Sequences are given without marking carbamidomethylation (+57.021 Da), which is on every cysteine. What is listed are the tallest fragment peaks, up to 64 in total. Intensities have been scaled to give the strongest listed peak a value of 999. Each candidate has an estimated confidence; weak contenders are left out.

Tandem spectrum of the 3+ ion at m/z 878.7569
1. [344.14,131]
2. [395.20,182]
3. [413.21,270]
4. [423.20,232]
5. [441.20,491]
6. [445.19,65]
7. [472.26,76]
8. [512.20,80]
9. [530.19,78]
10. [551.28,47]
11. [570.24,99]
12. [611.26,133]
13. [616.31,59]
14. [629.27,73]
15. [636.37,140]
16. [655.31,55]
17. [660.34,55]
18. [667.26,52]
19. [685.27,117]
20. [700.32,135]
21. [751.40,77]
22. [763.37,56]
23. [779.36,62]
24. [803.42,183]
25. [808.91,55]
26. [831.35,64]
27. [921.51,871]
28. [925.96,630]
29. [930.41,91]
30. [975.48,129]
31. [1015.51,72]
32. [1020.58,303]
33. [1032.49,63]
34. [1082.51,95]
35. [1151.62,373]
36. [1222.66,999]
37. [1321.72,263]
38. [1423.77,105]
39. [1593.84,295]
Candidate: [Gln->pyro-Glu]-QETVEDVPCGNTVAMVGLDQFITK
Reliability: 99%
Mods: cyclisation to pyroglutamate on the N-terminus; Backbone bonds with an ion: 12 of 23; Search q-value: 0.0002; Precursor neutral mass: 2633.249 Da; Residues the ladder does not order: Q1-V4, P8-C9, G10-T12, G17-L18, Q20-K24
Identified fragments:
m/z 1222.66: y11
m/z 921.51: y8
m/z 925.96: y17++
m/z 441.20: b4
m/z 1151.62: y10
m/z 1020.58: y9
m/z 1593.84: y15
m/z 1321.72: y12
m/z 636.37: y5
m/z 685.27: b6
m/z 570.24: b5
m/z 751.40: y6
m/z 445.19: internal TVED
m/z 667.26: b6-H2O

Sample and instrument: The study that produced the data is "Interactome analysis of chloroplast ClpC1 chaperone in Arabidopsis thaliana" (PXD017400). Sampled organism(s): Arabidopsis thaliana. Conditions of this sample: material: rosette leaf, StrepTactin affinity eluate. Protein digestion was performed with trypsin. Spectrometer: Q Exactive.